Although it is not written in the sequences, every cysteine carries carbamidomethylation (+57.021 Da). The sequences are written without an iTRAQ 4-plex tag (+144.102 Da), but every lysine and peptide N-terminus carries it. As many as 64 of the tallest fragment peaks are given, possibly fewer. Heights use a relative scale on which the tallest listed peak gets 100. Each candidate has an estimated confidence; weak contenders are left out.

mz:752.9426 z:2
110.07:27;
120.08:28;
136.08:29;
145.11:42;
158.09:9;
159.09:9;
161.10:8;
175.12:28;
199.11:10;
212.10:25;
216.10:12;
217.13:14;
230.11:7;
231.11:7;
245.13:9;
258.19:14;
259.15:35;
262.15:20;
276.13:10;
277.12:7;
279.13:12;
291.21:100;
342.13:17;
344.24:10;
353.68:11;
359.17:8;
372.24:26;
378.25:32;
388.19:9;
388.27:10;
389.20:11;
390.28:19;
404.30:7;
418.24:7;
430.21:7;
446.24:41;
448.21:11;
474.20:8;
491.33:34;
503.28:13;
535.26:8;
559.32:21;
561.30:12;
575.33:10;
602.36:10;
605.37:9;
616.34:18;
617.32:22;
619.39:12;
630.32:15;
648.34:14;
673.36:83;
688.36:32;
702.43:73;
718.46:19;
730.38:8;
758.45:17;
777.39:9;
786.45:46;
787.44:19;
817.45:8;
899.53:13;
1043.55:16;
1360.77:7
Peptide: NLMNAVVQTVK
Chance of being right: 0.99
Not ruled out: -
Formula: C60[13C]6H117N17[15N]2O18S | Mass error: +1.3 ppm | Bonds covered: 10 of 10
Peak identities: y1 +K 291.21; y2 +V 390.28; y3 +T 491.33; y4 +Q 619.39; y5 +V 718.46; b1 +N 259.15; b2 +L 372.24; b3 +M 503.28; b4 +N 617.32; b5 +A 688.36; y4-NH3 602.36; a2 344.24; whole tag 145.11

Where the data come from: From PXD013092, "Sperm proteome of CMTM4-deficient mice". Sample organism: Mus musculus. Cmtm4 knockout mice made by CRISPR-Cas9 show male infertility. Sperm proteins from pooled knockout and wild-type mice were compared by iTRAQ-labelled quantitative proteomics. The sample: material: sperm; itraq mix: Cmtm4 knockout and wild type. Protease used: trypsin. Measurements were performed with Q Exactive as the instrument.